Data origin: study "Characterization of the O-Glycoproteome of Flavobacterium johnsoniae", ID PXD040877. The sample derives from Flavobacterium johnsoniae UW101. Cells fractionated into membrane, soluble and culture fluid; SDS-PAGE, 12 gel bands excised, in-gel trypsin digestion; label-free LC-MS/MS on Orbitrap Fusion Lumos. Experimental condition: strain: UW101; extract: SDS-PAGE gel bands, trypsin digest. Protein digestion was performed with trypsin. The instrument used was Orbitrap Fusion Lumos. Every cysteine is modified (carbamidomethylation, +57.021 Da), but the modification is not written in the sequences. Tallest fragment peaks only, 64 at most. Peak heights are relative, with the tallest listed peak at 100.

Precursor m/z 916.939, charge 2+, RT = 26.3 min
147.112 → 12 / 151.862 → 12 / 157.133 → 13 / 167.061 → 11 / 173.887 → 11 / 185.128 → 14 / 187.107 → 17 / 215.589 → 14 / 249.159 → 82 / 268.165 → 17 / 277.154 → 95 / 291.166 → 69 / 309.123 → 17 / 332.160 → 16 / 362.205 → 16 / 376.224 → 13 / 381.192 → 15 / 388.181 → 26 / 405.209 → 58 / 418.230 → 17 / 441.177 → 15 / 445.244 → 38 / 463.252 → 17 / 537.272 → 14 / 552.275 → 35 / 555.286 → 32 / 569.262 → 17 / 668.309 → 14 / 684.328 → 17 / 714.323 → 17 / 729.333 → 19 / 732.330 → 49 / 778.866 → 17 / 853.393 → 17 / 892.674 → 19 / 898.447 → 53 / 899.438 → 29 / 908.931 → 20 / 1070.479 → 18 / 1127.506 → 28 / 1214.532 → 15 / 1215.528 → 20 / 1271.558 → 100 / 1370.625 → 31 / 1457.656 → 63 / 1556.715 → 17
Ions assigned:
y13: 1271.558
b2: 277.154
a2: 249.159
y15: 1457.656
b4-H2O: 445.244
y5: 555.286
y14: 1370.625
y11: 1127.506
y12 iso1: 1215.528
y15++: 729.333
y10: 1070.479
int. VS: 187.107
y6: 684.328
y16++: 778.866
b4: 463.252
y4: 418.230
y16: 1556.715
y12: 1214.532
y5-H2O: 537.272
b3: 376.224
y1: 147.112
Proposed sequence: IYVSVGSGSNNAEHGVDK
Posterior probability: 0.99
PTMs: none
Calculated monoisotopic mass: 1831.8701 Da
Intensity explained: 53%
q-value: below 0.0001
Protein: Glucose/sorbosone dehydrogenase-like protein (Fjoh_0422, A5FMV9)
Organism: Flavobacterium johnsoniae
Measured neutral mass: 1831.863 Da
Order taken from the database: I1-Y2, S9-A12, G15-D17